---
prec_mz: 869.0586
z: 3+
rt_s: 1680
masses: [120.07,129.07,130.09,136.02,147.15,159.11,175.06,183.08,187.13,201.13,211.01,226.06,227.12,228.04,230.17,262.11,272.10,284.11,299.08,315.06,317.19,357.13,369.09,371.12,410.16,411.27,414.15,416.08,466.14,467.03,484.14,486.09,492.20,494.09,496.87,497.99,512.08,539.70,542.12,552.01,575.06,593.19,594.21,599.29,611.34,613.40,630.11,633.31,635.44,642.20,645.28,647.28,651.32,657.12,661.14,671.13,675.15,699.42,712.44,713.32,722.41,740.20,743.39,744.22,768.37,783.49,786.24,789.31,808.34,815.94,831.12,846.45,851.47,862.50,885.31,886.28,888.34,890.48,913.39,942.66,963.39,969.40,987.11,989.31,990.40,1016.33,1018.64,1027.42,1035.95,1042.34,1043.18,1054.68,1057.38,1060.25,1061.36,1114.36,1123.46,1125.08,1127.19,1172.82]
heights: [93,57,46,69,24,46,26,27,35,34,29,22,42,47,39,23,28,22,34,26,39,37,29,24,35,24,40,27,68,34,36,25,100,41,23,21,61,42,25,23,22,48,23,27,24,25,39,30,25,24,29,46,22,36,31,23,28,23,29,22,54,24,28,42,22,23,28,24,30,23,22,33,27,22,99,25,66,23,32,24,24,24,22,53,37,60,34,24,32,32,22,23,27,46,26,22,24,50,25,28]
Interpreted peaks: 147.15 y1 +K, 492.20 y4 +PFT, 593.19 y5 +T, 722.41 y6 +E, 885.31 y7 +Y, 1016.33 y8 +M, 987.11 y16²⁺, 1125.08 y18²⁺ +FE, 228.04 b2 +LN, 357.13 b3 +E, 671.13 b11²⁺, 942.66 b15²⁺, 1057.38 b17²⁺ +ET, 211.01 b2-NH3, 786.24 b13-H2O²⁺, 120.07 Imm-F, 136.02 Imm-Y, 594.21 y5 M+1, 886.28 y7 M+1
Leading candidate: LNEFEQNHDVDTFMYETPFTK [very high]
Mods: none | Molecular formula: C117H165N27O39S | Precursor mass error: +2.3 ppm | Backbone bonds with an ion: 10 of 20 | Source protein: Zizimin, isoform K (Ziz, M9PCG3) | Stretches of unproven order: L1-N2, F4-E5, Q6-D11, T12-F13, P18-T20

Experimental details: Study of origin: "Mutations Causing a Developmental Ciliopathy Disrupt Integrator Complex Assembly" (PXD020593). The study covers Drosophila melanogaster and Homo sapiens. Experimental condition: strain: S2. Peptides were generated by digestion with trypsin. The mass spectrometer used for acquisition was Orbitrap Fusion. The fragment scans are low resolution (about ±0.5 m/z).